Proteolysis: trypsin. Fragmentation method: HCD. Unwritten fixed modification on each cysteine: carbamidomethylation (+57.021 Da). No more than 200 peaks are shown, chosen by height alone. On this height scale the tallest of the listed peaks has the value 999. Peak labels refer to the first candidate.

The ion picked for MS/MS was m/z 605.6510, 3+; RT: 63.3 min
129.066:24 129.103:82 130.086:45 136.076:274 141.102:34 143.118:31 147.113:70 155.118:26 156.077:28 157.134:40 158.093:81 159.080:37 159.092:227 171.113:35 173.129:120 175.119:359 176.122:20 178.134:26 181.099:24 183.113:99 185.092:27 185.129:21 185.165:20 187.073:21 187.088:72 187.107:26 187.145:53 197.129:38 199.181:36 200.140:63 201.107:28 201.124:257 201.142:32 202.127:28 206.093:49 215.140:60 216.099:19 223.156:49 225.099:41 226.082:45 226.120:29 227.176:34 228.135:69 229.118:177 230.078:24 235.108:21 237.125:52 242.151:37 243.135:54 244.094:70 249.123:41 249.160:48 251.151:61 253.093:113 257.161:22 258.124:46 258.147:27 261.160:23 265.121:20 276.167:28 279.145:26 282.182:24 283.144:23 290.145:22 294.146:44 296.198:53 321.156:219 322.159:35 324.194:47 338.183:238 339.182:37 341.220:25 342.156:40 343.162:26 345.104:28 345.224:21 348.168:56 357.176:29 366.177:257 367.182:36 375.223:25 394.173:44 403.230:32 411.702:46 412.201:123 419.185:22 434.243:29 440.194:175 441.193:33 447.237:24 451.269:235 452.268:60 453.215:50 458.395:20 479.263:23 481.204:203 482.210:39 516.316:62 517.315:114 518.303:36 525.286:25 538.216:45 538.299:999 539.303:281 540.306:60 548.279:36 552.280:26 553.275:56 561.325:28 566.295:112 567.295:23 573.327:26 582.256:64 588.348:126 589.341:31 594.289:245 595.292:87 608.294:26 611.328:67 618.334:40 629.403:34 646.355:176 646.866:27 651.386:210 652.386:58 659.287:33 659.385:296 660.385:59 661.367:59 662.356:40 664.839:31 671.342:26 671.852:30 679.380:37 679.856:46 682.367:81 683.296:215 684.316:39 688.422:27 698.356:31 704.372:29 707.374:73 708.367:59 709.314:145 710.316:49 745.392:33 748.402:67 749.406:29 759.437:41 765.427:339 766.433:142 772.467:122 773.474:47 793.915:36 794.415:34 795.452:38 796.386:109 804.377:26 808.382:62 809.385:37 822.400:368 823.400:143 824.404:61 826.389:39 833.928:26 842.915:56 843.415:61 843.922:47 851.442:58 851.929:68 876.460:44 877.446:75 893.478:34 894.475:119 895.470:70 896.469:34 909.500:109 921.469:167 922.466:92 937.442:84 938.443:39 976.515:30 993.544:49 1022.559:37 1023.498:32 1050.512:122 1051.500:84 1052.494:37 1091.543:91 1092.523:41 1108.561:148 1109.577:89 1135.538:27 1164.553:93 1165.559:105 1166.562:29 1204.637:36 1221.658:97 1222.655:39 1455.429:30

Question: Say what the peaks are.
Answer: immonium Y 136.076, y1-NH3 158.093, y1 175.119, y1 isotope 176.122, int NL-CO 200.140, a2 201.124, a2 isotope 202.127, int EN-CO 216.099, int HL-CO 223.156, int DH-CO 225.099, int EN-H2O 226.082, int NL 228.135, b2 229.118, int EN 244.094, int HL 251.151, int DH 253.093, y2-NH3 321.156, y2-NH3 isotope 322.159, b3-H2O 324.194, y2 338.183, int VEN 343.162, int ENL 357.176, int IDH 366.177, int IDH isotope 367.182, b7++ 411.702, y3-NH3 434.243, y3 451.269, y3 isotope 452.268, int IDHL 479.263, int DIDH 481.204, int DIDH isotope 482.210, y4 538.299, y4 isotope 539.303, y4 2nd isotope 540.306, a5 566.295, a5 isotope 567.295, b5 594.289, b5 isotope 595.292, y10++ 611.328, y5 651.386, y5 isotope 652.386, y11-NH3++ 671.342, a6 679.380, y11++ 679.856, b6 707.374, y6-NH3 748.402, y6-NH3 isotope 749.406, y6 765.427, y6 isotope 766.433, y13++ 793.915, y13++ isotope 794.415, b7 822.400, b7 isotope 823.400, b7 2nd isotope 824.404, y14-NH3++ 842.915, y14-NH3++ isotope 843.415, y14-NH3++ 2nd isotope 843.922, y7-H2O 876.460, y7-NH3 877.446, a8 893.478, y7 894.475, b8 921.469, b8 isotope 922.466, y8-NH3 976.515, y8 993.544, b9 1050.512, y9-NH3 1091.543, y9 1108.561, b10 1164.553, b10 isotope 1165.559, b10 2nd isotope 1166.562, y10-NH3 1204.637, y10 1221.658, y10 isotope 1222.655

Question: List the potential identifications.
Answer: IDIDHLDVENLSIYR (secure, 99%)

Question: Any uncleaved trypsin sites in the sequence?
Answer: Missed sites: 0.

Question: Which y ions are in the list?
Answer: y1, y2, y3, y4, y5, y6, y7, y8, y9, y10, y11 and y13.